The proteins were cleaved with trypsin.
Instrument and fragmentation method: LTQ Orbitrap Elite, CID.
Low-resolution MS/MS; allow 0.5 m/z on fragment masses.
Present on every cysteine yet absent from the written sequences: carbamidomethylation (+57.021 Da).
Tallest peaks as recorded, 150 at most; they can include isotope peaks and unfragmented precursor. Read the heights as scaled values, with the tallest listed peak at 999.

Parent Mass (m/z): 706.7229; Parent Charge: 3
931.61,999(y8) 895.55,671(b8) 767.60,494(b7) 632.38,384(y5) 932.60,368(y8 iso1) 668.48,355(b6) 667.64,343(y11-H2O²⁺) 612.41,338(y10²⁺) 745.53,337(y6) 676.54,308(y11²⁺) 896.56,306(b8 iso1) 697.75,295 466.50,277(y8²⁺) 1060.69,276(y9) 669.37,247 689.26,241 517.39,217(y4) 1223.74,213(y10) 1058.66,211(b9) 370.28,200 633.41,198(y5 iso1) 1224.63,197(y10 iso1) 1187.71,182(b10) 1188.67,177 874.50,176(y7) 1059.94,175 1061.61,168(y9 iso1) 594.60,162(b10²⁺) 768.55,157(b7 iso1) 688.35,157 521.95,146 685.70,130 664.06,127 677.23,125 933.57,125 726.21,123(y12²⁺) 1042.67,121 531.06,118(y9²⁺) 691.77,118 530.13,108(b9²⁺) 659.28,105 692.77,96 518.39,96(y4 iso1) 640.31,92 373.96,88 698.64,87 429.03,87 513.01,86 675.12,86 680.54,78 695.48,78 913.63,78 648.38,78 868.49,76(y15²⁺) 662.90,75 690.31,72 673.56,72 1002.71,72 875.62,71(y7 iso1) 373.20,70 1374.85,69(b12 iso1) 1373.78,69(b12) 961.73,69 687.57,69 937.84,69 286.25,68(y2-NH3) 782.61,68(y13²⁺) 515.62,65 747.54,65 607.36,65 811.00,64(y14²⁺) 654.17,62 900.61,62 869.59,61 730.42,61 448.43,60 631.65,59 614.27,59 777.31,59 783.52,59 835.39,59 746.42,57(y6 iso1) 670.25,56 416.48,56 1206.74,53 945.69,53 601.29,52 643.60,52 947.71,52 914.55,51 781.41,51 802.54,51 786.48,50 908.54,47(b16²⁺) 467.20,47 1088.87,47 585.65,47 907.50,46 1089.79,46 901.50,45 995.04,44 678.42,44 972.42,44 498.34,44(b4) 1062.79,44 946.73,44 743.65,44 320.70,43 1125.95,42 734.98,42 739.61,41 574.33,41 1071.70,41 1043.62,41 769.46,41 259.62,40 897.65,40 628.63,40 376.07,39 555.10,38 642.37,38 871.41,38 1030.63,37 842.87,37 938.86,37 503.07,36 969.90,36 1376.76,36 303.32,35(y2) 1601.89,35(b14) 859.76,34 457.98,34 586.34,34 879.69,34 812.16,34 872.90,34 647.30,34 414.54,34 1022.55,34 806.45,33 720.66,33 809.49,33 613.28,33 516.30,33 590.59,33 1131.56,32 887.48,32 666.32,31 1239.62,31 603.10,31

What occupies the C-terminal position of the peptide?
The residue is arginine (R).

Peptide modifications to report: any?
None.

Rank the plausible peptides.
IIRDGIVQYEGELDTLKR (prob. 0.99)